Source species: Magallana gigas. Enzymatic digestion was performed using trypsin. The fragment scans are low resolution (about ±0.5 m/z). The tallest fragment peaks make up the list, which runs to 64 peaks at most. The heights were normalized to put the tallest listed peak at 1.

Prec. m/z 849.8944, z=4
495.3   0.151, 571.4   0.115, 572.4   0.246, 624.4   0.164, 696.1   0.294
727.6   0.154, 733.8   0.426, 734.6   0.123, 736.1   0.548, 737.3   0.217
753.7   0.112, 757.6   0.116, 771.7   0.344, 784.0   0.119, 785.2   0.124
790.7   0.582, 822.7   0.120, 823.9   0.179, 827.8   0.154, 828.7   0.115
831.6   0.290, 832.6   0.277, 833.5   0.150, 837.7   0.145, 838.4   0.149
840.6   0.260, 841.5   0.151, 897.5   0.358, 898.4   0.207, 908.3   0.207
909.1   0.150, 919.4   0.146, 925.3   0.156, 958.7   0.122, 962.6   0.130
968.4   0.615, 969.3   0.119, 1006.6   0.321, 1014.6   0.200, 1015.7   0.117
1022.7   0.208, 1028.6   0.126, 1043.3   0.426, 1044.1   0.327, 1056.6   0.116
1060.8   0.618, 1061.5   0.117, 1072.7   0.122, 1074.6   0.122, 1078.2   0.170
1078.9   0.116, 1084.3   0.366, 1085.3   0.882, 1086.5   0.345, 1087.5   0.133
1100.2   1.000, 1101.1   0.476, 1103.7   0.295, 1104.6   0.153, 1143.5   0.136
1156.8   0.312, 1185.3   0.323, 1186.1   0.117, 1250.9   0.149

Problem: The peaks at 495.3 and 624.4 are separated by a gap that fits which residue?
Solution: Gap: 129.1 | Match: glutamate (E) | Residue mass: 129.0

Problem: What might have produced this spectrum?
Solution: TQEDKIKENPDESSYTYGLLGMC(+57.02)LENYAK [99%]

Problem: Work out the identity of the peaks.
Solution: 495.3 y4, 624.4 y5, 897.5 y7, 1028.6 y8, 1085.3 y9, 1043.3 b18(2+), 1100.2 b19(2+), 733.8 b19(3+), 1156.8 b20(2+), 771.7 b20(3+), 1185.3 b21(2+), 790.7 b21(3+), 1250.9 b22(2+), 968.4 b25(3+), 1060.8 b27(3+), 1084.3 b28(3+)